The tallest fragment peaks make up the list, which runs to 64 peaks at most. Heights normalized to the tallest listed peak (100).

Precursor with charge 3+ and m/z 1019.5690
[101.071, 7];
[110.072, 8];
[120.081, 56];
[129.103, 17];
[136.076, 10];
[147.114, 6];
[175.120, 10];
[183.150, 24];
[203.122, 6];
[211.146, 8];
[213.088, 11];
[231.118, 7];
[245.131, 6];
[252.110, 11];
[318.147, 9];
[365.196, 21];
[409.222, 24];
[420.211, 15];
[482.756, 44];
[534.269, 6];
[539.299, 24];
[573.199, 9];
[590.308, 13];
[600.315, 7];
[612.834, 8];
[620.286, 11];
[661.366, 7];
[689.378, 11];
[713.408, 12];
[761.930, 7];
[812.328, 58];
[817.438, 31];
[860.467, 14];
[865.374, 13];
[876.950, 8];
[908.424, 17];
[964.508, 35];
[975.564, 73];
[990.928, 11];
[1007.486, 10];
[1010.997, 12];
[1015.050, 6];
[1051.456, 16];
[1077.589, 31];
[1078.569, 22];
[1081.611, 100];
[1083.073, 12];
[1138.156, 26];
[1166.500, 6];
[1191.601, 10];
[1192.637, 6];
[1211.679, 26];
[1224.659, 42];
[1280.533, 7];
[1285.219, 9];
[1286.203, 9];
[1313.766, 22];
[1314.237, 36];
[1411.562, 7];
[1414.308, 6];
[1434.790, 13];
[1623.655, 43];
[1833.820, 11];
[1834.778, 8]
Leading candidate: VMSLGFFLPDPEQAVIWRGPVKMGLIR
Confidence: highly likely
Molecular formula: C143H226N36O34S2
Mass error: +11.4 ppm
Bonds covered: 8 of 26
Species: Nitratidesulfovibrio vulgaris
Precursor neutral mass: 3055.685 Da
Stretches of unproven order: V1-M2, L4-G5, P9-D10, P11-I26
Peak labels:
y19²⁺ 1081.611
y17²⁺ 975.564
Imm-F 120.081
y20²⁺ 1138.156
y21²⁺ 1211.679
y1 175.120
y22²⁺ 1285.219
b3 318.147
b2 231.118
Imm-Q 101.071
a2 203.122

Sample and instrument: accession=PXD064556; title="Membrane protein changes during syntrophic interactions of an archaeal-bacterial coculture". Species listed for the study: Nitratidesulfovibrio vulgaris str. Hildenborough and Methanococcus maripaludis S2. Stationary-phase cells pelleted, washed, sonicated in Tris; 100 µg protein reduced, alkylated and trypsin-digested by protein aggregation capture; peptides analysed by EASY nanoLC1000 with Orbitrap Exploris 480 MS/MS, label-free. Sample details: material: whole cells; medium: CCMA medium, anaerobic, 37 °C; time: stationary phase. Digestion of the proteins employed trypsin. Acquisition details: instrument Orbitrap Exploris 480, fragmentation HCD.